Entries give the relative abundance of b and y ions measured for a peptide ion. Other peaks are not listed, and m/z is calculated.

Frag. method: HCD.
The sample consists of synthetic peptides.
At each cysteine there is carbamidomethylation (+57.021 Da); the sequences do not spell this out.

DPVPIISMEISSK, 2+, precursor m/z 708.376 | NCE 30
m=147.113 i=5.0 = y1
m=213.087 i=27.0 = b2
m=234.145 i=1.0 = y2
m=312.155 i=23.0 = b3
m=321.177 i=4.0 = y3
m=409.208 i=3.0 = b4
m=434.261 i=3.0 = y4
m=552.802 i=35.0 = y10^2
m=563.304 i=4.0 = y5
m=602.336 i=3.0 = y11^2
m=694.344 i=4.0 = y6
m=781.376 i=18.0 = y7
m=894.460 i=30.0 = y8
m=1007.544 i=8.0 = y9
m=1104.597 i=100.0 = y10
m=1203.665 i=2.0 = y11

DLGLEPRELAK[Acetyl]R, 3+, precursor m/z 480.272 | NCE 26
m=229.118 i=6.0 = b2
m=286.140 i=3.0 = b3
m=456.275 i=14.0 = y7^2
m=520.796 i=7.0 = y8^2
m=577.338 i=7.0 = y9^2
m=605.849 i=100.0 = y10^2

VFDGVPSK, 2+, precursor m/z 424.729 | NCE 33
m=147.113 i=17.0 = y1
m=234.145 i=12.0 = y2
m=247.144 i=4.0 = b2
m=331.198 i=100.0 = y3
m=419.193 i=2.0 = b4
m=430.266 i=2.0 = y4
m=487.287 i=12.0 = y5
m=602.314 i=23.0 = y6
m=749.383 i=12.0 = y7